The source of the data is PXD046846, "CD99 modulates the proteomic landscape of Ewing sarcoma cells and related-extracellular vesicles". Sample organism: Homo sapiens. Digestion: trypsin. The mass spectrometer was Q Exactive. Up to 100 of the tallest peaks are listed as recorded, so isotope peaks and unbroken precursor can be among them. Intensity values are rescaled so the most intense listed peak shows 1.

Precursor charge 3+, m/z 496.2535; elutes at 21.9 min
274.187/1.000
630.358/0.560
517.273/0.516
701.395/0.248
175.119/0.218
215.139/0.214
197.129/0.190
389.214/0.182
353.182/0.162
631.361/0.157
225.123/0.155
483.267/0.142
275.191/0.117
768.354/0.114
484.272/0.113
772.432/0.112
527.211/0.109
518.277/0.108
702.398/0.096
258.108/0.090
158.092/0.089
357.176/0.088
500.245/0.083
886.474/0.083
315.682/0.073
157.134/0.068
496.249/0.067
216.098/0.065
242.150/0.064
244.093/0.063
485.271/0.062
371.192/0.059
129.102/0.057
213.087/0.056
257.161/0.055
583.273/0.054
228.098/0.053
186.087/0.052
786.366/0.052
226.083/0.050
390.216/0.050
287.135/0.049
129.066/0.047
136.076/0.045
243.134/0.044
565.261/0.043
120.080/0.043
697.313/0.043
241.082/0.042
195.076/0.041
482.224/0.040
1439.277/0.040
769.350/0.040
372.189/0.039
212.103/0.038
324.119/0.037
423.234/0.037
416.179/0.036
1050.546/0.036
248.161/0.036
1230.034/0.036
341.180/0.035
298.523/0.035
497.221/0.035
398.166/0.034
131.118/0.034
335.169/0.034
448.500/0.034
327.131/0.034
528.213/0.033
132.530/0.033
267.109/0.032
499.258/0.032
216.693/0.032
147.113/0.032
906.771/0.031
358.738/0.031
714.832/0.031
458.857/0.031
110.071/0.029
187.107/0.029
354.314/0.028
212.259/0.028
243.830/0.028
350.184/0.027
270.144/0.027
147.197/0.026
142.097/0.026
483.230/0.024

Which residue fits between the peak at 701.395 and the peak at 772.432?
Difference 71.037, in line with alanine (A) (residue mass 71.037).

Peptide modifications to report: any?
No, none.

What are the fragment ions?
{"158.092": "y1-NH3", "175.119": "y1", "186.087": "NA internal", "215.139": "a2", "216.098": "TN internal", "225.123": "b2-H2O", "242.150": "LQ internal", "243.134": "b2", "244.093": "QD internal", "257.161": "y2-NH3", "258.108": "QE internal", "274.187": "y2", "275.191": "y2 13C", "287.135": "TNA internal", "315.682": "y5++", "353.182": "b3-H2O", "357.176": "LQD internal", "371.192": "b3", "372.189": "y3-NH3", "389.214": "y3", "390.216": "y3 13C", "416.179": "ETNA internal", "482.224": "b4-H2O", "483.230": "b4-H2O 13C", "499.258": "y4-H2O", "517.273": "y4", "518.277": "y4 13C", "583.273": "b5-H2O", "630.358": "y5", "631.361": "y5 13C", "697.313": "b6-H2O", "701.395": "y6", "702.398": "y6 13C", "768.354": "b7-H2O", "772.432": "y7", "786.366": "b7", "886.474": "y8"}

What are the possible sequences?
ELQETNAALQDVR - 99%

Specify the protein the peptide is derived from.
Cartilage oligomeric matrix protein (COMP, P49747), residues 37 to 49.